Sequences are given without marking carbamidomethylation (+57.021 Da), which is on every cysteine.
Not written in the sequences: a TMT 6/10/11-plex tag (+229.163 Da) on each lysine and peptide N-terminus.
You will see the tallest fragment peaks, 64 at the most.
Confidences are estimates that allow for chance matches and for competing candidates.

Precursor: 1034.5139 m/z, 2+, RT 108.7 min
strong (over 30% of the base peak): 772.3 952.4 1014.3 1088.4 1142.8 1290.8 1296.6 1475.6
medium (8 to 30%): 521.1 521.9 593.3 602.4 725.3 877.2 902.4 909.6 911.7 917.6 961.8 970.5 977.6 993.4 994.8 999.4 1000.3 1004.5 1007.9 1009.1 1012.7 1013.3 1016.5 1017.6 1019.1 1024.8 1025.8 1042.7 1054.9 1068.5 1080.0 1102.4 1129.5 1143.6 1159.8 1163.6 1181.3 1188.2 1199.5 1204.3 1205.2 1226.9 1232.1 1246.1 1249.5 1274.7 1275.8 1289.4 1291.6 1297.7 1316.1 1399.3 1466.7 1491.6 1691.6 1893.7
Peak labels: 602.4 -> y5; 772.3 -> y7; 1475.6 -> y13; 1691.6 -> y15; 593.3 -> b3; 1068.5 -> b7; 1296.6 -> b9; 1466.7 -> b11; 1163.6 -> y10 or b8-18; 1025.8 -> precursor-18(2+); 1297.7 -> b9 isotope
Peptide call: FSEPNTYIDGLPSQDR
Est. probability: 99%
Close rivals: none close
Modified residues: only the fixed ones
Mass error: +1.0 ppm
Intensity explained: 30%
Bonds covered: 5 of 15
Observed mass: 2067.013 Da
Order not fixed by the main ion series: S2-E3, P4-Y7, I8-D9, G10-L11, P12-R16

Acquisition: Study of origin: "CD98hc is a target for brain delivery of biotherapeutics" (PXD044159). This sample is of Homo sapiens origin. The enzyme used for digestion was trypsin. Fragmentation was carried out by CID, with Orbitrap Fusion as the instrument. Low-resolution MS/MS; allow 0.5 m/z on fragment masses.